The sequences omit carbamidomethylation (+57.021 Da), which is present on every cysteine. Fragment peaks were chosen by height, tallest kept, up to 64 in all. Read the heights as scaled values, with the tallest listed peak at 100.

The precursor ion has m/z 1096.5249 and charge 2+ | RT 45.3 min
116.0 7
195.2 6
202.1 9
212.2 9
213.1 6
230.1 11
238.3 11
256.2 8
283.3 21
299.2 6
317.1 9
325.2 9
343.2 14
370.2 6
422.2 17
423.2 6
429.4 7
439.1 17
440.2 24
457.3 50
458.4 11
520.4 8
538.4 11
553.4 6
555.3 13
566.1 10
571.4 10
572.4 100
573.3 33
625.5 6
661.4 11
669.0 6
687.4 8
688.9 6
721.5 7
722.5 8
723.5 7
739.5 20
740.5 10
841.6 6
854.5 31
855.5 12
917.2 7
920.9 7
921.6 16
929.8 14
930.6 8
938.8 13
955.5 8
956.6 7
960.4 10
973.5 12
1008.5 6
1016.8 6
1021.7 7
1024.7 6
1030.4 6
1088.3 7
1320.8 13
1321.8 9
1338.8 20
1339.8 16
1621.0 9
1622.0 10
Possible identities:
#1 MLPHSLGGQSQTTPANPSASNP (prob. 90%)
Mods: none
Elemental formula: C91H146N28O33S
Monoisotopic mass: 2191.0328 Da
Bond coverage: 9 of 21
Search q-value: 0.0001
Observed mass: 2191.035 Da
Interpreted peaks: 116.0 y1, 212.2 y2-H2O, 230.1 y2, 299.2 y3-H2O, 317.1 y3, 370.2 y4-H2O, 457.3 y5-H2O, 458.4 y5-H2O isotope, 538.4 a5, 555.3 y6-NH3, 566.1 b5, 572.4 y6, 573.3 y6 isotope, 661.4 b6-H2O, 739.5 y8-H2O, 740.5 y8-H2O isotope, 854.5 y9, 855.5 y9 isotope, 917.2 y19-H2O++, 921.6 b9, 938.8 b19++, 955.5 y10, 1008.5 b10, 1320.8 b13-H2O, 1338.8 b13, 1339.8 b13 isotope, 1621.0 b16, 1622.0 b16 isotope

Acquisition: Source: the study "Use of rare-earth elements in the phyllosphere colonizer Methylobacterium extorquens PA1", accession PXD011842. The sample originates from Methylorubrum extorquens PA1. Proteins were digested with trypsin. Run on Orbitrap Fusion, fragmented with HCD. MS2 resolution: low (0.5 m/z tolerance).